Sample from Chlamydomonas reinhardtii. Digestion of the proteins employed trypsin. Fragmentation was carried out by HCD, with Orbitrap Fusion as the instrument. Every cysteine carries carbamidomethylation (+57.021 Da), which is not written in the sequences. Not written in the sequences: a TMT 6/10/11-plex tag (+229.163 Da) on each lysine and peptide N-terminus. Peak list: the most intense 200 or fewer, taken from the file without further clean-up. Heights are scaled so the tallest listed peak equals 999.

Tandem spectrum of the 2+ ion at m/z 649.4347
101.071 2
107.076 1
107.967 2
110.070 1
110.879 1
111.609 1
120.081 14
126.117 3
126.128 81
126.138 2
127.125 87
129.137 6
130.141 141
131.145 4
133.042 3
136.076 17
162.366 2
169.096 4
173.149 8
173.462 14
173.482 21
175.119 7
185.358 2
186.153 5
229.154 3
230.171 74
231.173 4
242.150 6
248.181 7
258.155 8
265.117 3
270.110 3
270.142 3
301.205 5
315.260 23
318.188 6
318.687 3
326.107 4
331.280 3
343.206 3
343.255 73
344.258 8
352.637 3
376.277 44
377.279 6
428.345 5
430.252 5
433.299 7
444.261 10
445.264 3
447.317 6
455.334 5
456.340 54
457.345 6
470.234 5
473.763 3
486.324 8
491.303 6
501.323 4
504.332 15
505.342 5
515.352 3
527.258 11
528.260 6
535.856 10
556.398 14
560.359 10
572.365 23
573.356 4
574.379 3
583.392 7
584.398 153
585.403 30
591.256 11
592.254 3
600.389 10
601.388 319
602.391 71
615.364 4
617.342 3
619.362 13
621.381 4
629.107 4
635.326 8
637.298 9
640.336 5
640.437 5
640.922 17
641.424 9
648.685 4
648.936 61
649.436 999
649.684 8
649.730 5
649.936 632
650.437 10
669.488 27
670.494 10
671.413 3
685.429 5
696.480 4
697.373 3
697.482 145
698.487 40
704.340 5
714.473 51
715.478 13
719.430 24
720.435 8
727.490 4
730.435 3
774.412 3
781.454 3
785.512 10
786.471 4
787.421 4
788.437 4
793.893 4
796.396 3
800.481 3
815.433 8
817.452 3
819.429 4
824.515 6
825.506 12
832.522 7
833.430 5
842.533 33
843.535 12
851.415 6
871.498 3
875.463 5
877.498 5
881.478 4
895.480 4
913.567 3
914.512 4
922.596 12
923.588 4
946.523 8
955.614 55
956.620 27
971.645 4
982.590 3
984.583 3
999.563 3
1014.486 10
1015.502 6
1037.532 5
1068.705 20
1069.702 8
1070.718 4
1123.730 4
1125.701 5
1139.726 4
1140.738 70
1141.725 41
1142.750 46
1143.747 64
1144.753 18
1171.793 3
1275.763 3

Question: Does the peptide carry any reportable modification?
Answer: None to report.

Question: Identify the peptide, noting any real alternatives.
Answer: LLQIPGAK
P(correct): 99%
Other contenders: none

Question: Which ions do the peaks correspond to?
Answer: 376.28 = y1 | 447.32 = y2 | 504.33 = y3 | 601.39 = y4 | 714.47 = y5 | 842.53 = y6 | 955.61 = y7 | 343.26 = b1 | 456.34 = b2 | 584.40 = b3 | 697.48 = b4 | 922.60 = b7 | 486.32 = y3-H2O | 825.51 = y6-NH3 | 315.26 = a1 | 428.35 = a2 | 556.40 = a3 | 669.49 = a4 | 640.92 = precursor-NH3^2+ | 649.44 = precursor^2+ | 242.15 = int(LQ) | 101.07 = Q immonium | 230.17 = intact tag | 126.12 = tag reporter | 126.13 = tag reporter | 127.13 = tag reporter | 129.14 = tag reporter | 130.14 = tag reporter | 131.15 = tag reporter | 231.17 = intact tag isotope | 344.26 = b1 isotope | 377.28 = y1 isotope | 457.35 = b2 isotope | 585.40 = b3 isotope | 602.39 = y4 isotope | 641.42 = precursor-NH3^2+ isotope | 649.94 = precursor^2+ isotope | 650.44 = precursor^2+ 2nd isotope | 670.49 = a4 isotope | 698.49 = b4 isotope | 715.48 = y5 isotope | 843.54 = y6 isotope | 956.62 = y7 isotope

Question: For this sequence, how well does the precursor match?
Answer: A theoretical m/z of 649.4340 puts the error at +1.0 ppm.

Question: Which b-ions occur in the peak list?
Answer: b1, b2, b3, b4 and b7.